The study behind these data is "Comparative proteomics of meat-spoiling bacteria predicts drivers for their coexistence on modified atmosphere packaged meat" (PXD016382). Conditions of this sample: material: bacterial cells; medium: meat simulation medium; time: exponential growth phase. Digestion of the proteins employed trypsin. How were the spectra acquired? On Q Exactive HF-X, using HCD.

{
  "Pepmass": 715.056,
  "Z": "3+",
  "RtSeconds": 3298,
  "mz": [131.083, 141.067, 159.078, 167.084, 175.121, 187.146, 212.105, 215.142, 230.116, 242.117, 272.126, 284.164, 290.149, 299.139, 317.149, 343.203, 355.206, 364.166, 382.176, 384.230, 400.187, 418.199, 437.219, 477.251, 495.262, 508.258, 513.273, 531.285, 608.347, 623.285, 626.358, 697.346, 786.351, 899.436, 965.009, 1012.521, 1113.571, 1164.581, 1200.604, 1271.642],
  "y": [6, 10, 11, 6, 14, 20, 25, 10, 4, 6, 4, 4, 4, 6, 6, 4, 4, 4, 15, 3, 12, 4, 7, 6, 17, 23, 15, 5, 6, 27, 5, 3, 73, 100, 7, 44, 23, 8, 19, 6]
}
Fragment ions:
965.009  y17²⁺
215.142  b2 +TL
1012.521  y18-H2O²⁺
187.146  a2
Top candidate: TLAETNANLDQVIDKIEQK (0.60)